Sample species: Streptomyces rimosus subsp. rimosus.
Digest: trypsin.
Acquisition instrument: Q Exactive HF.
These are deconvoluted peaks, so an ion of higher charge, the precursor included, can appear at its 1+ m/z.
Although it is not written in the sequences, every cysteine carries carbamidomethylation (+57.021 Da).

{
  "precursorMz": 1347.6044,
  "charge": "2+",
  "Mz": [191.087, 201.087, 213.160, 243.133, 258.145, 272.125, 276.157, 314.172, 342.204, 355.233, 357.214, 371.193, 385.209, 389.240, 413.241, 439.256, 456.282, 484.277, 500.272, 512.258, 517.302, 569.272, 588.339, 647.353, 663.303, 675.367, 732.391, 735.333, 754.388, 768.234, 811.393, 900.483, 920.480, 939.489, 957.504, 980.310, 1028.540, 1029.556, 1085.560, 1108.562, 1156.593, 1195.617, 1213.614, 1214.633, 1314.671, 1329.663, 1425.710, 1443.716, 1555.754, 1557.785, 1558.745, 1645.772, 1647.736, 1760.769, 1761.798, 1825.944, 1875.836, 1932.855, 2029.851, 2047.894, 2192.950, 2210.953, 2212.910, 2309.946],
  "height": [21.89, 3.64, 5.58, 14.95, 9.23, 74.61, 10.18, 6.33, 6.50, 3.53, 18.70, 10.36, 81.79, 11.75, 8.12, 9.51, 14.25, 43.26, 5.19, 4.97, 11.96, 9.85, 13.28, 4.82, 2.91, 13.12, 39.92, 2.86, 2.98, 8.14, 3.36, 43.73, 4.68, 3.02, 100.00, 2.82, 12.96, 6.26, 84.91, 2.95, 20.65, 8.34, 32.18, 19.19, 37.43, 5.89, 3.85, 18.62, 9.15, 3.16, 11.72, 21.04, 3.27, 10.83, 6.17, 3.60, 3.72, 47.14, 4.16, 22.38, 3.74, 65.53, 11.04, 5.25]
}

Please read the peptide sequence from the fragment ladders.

Neutral mass 2693.194 Da (precursor m/z 1347.6044, 2+).

The y ions, taken from the C-terminus, build up from water plus a proton (19.018):
y2 276.157: +257.139 = perhaps E + K, or R + T (order unknown)
y3 389.240: +113.083 = L/I
y4 517.302: +128.062 = Q
y5 588.339: +71.037 = A
y6 675.367: +87.028 = S
y7 732.391: +57.024 = G
y9 900.483: +168.092 = perhaps A + P (order unknown)
y10 957.504: +57.021 = G
y11 1028.540: +71.036 = A
y12 1085.560: +57.020 = G
y13 1156.593: +71.033 = A
y14 1213.614: +57.021 = G
y15 1314.671: +101.057 = T
y16 1443.716: +129.045 = E
y17 1558.745: +115.029 = D
y18 1645.772: +87.027 = S
y20 1875.836: +230.064 = a mass that would fit D + D
y21 1932.855: +57.019 = G
y22 2047.894: +115.039 = D
y23 2210.953: +163.059 = Y
Spacing between the final y ion and MH+: 483.25 = an unassigned stretch

The b ions, taken from the N-terminus, build up from a proton (1.007):
b(n) 272.125: +271.118 = perhaps D + R (order unknown)
b(n) 385.209: +113.084 = L/I
b(n) 484.277: +99.068 = V

Sequence with mass gaps: {271.118}LVYDG{230.064}SDETGAGAG{168.092}GSAQL{257.139}. L stands for leucine or isoleucine, which have the same mass.

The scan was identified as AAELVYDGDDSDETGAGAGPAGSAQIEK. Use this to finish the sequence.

The gap of 271.118 is AAE, calculated 271.117.
The gap of 230.064 is DD, calculated 230.054.
The gap of 168.092 is PA, calculated 168.090.
The gap of 257.139 is EK, calculated 257.138.
Peptide mass: 2693.194 Da (calculated).

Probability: 99%
Interpreted peaks:
internal AE	201.087
internal LV	213.160
internal EL	243.133
y2-H2O	258.145
b3	272.125
y2	276.157
internal AEL	314.172
internal ELV	342.204
a4	357.214
internal QIE	371.193
b4	385.209
y3	389.240
internal AELV	413.241
a5	456.282
b5	484.277
y4-NH3	500.272
y4	517.302
y5	588.339
y6	675.367
y7	732.391
y9	900.483
y10-H2O	939.489
y10	957.504
y11	1028.540
y12	1085.560
y13	1156.593
y14-H2O	1195.617
y14	1213.614
y15	1314.671
y16-H2O	1425.710
y16	1443.716
y17	1558.745
y18	1645.772
y20	1875.836
y21	1932.855
y22-H2O	2029.851
y22	2047.894
y23-H2O	2192.950
y23	2210.953